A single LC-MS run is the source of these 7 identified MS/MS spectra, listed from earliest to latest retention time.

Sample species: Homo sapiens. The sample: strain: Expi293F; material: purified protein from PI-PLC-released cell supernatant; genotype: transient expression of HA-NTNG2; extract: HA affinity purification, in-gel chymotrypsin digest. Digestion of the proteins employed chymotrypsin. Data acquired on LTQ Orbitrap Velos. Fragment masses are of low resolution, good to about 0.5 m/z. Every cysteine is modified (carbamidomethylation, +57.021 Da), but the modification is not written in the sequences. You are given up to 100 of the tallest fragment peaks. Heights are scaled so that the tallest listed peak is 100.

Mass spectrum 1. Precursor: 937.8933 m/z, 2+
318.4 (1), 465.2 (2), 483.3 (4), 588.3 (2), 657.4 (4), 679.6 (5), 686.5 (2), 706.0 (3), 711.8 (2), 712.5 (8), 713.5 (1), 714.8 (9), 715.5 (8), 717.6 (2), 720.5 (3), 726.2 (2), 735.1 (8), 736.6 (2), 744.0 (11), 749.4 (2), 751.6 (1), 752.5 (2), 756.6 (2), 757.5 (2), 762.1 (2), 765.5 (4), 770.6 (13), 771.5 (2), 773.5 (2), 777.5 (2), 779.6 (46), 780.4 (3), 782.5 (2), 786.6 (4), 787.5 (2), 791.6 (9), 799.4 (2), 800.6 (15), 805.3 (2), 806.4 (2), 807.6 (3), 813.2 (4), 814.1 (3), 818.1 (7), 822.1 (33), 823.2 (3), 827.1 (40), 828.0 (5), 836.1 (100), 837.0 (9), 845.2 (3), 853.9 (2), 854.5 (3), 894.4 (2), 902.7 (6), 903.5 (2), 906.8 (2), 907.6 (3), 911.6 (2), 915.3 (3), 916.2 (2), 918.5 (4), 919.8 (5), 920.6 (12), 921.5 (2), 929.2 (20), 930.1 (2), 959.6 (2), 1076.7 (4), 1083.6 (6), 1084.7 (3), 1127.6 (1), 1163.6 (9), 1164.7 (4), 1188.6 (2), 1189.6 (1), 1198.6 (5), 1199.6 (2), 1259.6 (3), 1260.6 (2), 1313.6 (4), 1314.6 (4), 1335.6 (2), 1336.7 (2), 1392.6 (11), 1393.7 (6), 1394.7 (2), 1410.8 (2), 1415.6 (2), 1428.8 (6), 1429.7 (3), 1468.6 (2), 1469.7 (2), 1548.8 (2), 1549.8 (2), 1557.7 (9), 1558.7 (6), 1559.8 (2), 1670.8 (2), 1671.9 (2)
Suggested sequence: APGTGVGGDSHFDDDELW (99%)
Explained peaks: 1076.7 (y8+), 1163.6 (y9+), 1335.6 (y11+), 1392.6 (y12+), 1548.8 (y14+), 483.3 (b6+), 712.5 (b9+), 799.4 (b10+), 1083.6 (b12+), 1198.6 (b13+), 1313.6 (b14+), 1428.8 (b15+), 714.8 (b15++), 1557.7 (b16+), 779.6 (b16++), 1670.8 (b17+), 836.1 (b17++), 918.5 (b11-H2O+), 770.6 (b16-H2O++), 827.1 (b17-H2O++), 929.2 (p-H2O++), 713.5 (b9+ 13C), 1084.7 (b12+ 13C), 1164.7 (y9+ 13C), 1199.6 (b13+ 13C), 1314.6 (b14+ 13C), 1336.7 (y11+ 13C), 1393.7 (y12+ 13C), 1429.7 (b15+ 13C), 1549.8 (y14+ 13C), 1558.7 (b16+ 13C), 1671.9 (b17+ 13C)

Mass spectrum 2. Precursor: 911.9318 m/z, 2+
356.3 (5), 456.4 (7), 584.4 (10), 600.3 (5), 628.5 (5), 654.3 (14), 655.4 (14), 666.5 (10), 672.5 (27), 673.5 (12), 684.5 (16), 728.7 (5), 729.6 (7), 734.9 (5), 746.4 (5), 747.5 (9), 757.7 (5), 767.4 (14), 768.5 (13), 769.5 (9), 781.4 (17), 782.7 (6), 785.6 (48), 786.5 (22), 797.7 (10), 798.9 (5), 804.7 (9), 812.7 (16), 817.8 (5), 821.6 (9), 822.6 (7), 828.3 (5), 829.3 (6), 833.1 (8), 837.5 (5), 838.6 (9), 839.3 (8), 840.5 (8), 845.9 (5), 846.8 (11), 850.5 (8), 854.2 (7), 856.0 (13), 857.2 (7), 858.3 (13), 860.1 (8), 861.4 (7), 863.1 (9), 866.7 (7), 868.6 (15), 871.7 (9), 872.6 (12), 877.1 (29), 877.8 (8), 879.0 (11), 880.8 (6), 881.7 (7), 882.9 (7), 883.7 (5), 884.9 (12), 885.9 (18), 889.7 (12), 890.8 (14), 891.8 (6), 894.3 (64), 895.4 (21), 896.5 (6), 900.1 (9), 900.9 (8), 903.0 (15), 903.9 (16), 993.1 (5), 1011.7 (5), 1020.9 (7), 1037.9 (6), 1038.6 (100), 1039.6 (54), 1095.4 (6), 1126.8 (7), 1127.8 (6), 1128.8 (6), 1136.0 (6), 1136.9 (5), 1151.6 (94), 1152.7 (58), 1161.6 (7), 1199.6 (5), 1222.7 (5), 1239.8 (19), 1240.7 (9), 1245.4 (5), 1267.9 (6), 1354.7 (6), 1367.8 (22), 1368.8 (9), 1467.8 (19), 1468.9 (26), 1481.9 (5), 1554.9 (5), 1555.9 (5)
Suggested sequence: EVNISELPDEIDISSY (99%)
Explained peaks: 356.3 (y3+), 584.4 (y5+), 1038.6 (y9+), 1151.6 (y10+), 1367.8 (y12+), 456.4 (b4+), 672.5 (b6+), 785.6 (b7+), 1126.8 (b10+), 1239.8 (b11+), 1354.7 (b12+), 1467.8 (b13+), 1554.9 (b14+), 767.4 (b7-H2O+), 1222.7 (b11-NH3+), 757.7 (a7+), 903.0 (p-H2O++), 673.5 (b6+ 13C), 786.5 (b7+ 13C), 1039.6 (y9+ 13C), 1127.8 (b10+ 13C), 1152.7 (y10+ 13C), 1240.7 (b11+ 13C), 1368.8 (y12+ 13C), 1555.9 (b14+ 13C)

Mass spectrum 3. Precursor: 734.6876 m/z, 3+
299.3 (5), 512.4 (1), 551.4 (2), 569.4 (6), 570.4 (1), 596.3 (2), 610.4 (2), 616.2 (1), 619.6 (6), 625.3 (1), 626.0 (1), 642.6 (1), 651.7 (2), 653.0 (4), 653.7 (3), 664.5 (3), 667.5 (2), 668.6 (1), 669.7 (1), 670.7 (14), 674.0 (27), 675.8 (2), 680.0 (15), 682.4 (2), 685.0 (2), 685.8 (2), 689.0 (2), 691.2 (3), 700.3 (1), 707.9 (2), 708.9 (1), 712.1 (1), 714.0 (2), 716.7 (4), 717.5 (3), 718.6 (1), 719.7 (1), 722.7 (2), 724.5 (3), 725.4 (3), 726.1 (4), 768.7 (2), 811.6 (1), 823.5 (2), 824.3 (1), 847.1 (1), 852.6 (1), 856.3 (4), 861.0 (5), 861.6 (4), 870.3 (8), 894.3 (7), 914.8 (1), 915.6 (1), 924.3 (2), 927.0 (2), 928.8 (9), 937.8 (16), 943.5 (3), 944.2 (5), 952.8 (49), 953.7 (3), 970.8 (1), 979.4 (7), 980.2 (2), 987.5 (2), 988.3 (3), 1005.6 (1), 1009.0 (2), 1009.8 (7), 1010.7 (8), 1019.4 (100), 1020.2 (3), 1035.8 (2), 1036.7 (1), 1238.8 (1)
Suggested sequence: NAIPDNLDAVVDLQGGGHSYF (99%)
Explained peaks: 952.8 (y18++), 1009.0 (y19++), 299.3 (b3+), 619.6 (b12++), 937.8 (b19++), 1019.4 (b20++), 928.8 (b19-H2O++ or b19-NH3++)

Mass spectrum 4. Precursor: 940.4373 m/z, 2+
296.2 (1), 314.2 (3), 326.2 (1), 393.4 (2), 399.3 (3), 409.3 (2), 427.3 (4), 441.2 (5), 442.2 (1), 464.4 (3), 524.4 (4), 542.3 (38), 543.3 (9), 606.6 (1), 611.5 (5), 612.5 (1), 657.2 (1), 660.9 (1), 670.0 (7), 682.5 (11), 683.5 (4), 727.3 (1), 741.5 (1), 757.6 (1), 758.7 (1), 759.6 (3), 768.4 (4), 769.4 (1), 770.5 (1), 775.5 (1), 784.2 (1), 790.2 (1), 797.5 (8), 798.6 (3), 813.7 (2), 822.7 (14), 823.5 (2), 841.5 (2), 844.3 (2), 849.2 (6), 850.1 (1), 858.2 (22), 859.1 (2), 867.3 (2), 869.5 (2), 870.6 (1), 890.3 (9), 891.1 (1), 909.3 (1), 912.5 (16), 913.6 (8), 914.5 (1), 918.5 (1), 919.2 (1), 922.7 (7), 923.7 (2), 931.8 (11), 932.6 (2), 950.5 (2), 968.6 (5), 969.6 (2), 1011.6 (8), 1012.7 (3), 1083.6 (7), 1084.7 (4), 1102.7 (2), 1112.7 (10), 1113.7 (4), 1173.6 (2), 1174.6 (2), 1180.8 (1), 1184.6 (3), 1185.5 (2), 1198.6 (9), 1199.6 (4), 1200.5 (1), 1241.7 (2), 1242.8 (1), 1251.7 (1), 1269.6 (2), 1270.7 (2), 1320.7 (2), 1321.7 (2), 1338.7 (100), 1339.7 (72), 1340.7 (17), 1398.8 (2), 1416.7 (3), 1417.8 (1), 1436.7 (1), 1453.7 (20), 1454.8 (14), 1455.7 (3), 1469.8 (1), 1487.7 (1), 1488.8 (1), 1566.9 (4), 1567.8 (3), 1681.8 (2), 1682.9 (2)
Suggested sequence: TPDLDPETVDDAFARAF (99%)
Explained peaks: 464.4 (y4+), 611.5 (y5+), 682.5 (y6+), 797.5 (y7+), 912.5 (y8+), 1011.6 (y9+), 1112.7 (y10+), 1338.7 (y12+), 670.0 (y12++), 1453.7 (y13+), 1566.9 (y14+), 1681.8 (y15+), 890.3 (y16++), 314.2 (b3+), 427.3 (b4+), 542.3 (b5+), 768.4 (b7+), 869.5 (b8+), 968.6 (b9+), 1083.6 (b10+), 1198.6 (b11+), 1269.6 (b12+), 1416.7 (b13+), 822.7 (b15++), 858.2 (b16++), 1320.7 (y12-H2O+), 524.4 (b5-H2O+), 950.5 (b9-H2O+), 399.3 (a4+), 931.8 (p-H2O++), 543.3 (b5+ 13C), 612.5 (y5+ 13C), 683.5 (y6+ 13C), 769.4 (b7+ 13C), 798.6 (y7+ 13C), 870.6 (b8+ 13C), 913.6 (y8+ 13C), 969.6 (b9+ 13C), 1012.7 (y9+ 13C), 1084.7 (b10+ 13C), 1113.7 (y10+ 13C), 1199.6 (b11+ 13C), 1270.7 (b12+ 13C), 1321.7 (y12-H2O+ 13C), 1339.7 (y12+ 13C), 1417.8 (b13+ 13C), 1454.8 (y13+ 13C), 1567.8 (y14+ 13C), 1682.9 (y15+ 13C)

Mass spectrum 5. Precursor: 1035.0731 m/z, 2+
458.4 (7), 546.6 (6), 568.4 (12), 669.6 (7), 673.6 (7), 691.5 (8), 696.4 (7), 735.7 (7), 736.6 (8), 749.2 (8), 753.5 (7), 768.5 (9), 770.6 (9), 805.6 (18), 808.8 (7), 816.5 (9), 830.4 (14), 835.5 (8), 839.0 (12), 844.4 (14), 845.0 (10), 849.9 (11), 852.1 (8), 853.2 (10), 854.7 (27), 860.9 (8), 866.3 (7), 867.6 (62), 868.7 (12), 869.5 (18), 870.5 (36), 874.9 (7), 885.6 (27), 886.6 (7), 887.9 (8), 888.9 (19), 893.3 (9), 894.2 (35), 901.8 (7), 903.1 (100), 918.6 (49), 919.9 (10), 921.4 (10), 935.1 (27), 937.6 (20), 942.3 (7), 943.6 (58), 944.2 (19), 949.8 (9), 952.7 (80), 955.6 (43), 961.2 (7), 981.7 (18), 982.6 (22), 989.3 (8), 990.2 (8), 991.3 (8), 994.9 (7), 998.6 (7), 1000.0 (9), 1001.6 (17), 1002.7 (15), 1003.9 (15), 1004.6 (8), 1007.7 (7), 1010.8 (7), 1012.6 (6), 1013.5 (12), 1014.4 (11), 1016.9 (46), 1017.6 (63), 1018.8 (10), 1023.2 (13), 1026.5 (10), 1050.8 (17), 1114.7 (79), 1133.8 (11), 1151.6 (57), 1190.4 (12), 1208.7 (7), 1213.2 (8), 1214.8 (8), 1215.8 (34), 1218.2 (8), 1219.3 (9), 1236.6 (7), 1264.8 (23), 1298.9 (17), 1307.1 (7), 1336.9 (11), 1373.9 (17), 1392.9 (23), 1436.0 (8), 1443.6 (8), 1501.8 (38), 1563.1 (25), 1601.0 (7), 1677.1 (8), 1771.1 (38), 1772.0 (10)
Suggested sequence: QAVGLVQGTTPVLQGLNGAVF (98%)
Explained peaks: 805.6 (y8+), 918.6 (y9+), 1017.6 (y10+), 1114.7 (y11+), 1215.8 (y12+), 1373.9 (y14+), 1501.8 (y15+), 1601.0 (y16+), 1771.1 (y18+), 568.4 (b6+), 696.4 (b7+), 753.5 (b8+), 854.7 (b9+), 955.6 (b10+), 1264.8 (b13+), 1392.9 (b14+), 1563.1 (b16+), 1677.1 (b17+), 736.6 (b8-NH3+), 937.6 (b10-H2O+), 1018.8 (y10+ 13C), 1772.0 (y18+ 13C)

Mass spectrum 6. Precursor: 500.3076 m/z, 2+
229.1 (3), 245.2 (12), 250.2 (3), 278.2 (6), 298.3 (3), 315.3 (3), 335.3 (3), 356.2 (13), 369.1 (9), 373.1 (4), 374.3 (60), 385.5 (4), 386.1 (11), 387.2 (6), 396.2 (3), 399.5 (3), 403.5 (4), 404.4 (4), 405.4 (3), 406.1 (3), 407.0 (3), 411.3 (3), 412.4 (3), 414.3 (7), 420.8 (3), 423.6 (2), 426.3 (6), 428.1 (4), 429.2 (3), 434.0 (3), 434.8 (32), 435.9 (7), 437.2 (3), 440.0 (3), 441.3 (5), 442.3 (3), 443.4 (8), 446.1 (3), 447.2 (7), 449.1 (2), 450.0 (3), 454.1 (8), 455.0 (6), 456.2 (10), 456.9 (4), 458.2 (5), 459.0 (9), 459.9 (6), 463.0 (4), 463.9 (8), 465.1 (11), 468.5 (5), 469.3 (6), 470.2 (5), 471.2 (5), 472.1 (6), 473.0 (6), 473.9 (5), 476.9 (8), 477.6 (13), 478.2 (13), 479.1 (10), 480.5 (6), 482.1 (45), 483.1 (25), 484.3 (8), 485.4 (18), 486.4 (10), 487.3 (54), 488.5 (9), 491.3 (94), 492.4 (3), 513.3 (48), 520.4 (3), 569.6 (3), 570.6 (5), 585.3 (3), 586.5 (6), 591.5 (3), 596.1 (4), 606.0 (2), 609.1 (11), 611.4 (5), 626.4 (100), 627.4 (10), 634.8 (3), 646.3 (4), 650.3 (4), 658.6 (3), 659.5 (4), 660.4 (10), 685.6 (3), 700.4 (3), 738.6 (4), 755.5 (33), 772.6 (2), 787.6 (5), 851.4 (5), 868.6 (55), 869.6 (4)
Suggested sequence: LVSNVIELL (98%)
Explained peaks: 245.2 (y2+), 374.3 (y3+), 487.3 (y4+), 586.5 (y5+), 700.4 (y6+), 787.6 (y7+), 414.3 (b4+), 513.3 (b5+), 626.4 (b6+), 755.5 (b7+), 868.6 (b8+), 356.2 (y3-H2O+), 396.2 (b4-H2O+), 485.4 (a5+), 491.3 (p-H2O++), 488.5 (y4+ 13C), 627.4 (b6+ 13C)

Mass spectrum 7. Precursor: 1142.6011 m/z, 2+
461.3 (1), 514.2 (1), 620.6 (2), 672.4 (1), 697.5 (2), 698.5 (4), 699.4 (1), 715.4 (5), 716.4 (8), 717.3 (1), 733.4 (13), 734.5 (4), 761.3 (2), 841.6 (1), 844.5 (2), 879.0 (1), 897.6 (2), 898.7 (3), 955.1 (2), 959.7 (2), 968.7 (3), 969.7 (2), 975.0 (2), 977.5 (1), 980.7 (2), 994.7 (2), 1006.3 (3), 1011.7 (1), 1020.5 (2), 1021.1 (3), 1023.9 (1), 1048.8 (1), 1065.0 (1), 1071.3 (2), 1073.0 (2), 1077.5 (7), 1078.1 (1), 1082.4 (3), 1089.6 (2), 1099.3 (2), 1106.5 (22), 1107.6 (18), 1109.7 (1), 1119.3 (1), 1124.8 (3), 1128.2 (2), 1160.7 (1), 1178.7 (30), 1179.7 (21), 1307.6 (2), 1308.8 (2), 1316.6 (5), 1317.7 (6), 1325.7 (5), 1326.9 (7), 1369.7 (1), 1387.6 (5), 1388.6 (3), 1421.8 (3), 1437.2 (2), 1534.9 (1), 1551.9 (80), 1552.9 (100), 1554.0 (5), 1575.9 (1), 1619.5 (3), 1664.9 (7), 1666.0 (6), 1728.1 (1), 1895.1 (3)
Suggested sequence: TNSSTEIPEFPIAPEIALELL (90%)
Explained peaks: 897.6 (y8+), 968.7 (y9+), 1178.7 (y11+), 1325.7 (y12+), 1551.9 (y14+), 1664.9 (y15+), 1895.1 (y17+), 733.4 (b7+), 1106.5 (b10+), 1316.6 (b12+), 1387.6 (b13+), 715.4 (b7-H2O+), 716.4 (b7-NH3+), 1089.6 (b10-NH3+), 1369.7 (b13-H2O+), 717.3 (b7-NH3+ 13C), 734.5 (b7+ 13C), 969.7 (y9+ 13C), 1107.6 (b10+ 13C), 1179.7 (y11+ 13C), 1388.6 (b13+ 13C), 1666.0 (y15+ 13C)